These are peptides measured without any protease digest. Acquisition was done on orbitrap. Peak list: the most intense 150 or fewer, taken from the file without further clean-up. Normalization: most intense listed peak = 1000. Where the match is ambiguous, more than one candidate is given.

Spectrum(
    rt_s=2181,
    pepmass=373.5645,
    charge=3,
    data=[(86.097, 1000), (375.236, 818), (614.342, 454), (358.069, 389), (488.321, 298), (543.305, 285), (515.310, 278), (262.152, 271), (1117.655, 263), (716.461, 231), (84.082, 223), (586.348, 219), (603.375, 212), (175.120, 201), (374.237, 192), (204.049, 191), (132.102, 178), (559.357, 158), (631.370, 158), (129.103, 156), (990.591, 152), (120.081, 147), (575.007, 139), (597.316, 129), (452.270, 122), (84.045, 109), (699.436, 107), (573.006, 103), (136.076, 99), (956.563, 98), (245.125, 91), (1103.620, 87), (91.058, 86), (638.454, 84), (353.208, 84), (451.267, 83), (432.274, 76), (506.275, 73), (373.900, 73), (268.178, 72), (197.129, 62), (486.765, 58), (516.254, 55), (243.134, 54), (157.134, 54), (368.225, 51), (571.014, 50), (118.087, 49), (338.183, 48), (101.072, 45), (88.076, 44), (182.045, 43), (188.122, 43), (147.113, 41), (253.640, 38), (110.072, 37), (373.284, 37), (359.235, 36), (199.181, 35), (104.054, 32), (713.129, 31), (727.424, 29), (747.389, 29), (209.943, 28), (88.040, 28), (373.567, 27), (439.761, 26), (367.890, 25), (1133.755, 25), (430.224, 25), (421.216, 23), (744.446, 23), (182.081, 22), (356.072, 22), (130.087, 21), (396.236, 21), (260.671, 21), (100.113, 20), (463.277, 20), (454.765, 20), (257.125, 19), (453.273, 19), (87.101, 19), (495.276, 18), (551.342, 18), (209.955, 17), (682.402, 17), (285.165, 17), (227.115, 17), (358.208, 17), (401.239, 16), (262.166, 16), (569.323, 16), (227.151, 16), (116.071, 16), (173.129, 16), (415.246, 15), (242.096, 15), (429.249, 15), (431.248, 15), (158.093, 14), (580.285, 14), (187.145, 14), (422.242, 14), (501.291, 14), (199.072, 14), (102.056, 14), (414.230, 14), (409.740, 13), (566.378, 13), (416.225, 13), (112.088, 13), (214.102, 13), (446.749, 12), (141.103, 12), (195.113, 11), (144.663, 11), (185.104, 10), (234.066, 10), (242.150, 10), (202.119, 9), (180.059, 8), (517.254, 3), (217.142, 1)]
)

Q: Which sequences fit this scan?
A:
1. KRFQAIISR	0.99

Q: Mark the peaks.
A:
- 86.097: immonium L/I
- 375.236: y3
- 614.342: b5-NH3
- 488.321: y4
- 543.305: b4-NH3
- 262.152: y2
- 716.461: a6
- 84.082: immonium K-NH3
- 603.375: a5
- 175.120: y1
- 559.357: y5
- 631.370: b5
- 990.591: y8
- 120.081: immonium F
- 84.045: immonium Q-NH3
- 245.125: y2-NH3
- 432.274: b3
- 268.178: b2-NH3
- 101.072: immonium Q
- 188.122: y3++
- 727.424: b6-NH3
- 373.567: parent+++
- 367.890: parent-NH3+++
- 744.446: b6
- 87.101: immonium L/I iso1
- 358.208: y3-NH3
- 415.246: b3-NH3
- 158.093: y1-NH3
- 112.088: immonium R-NH3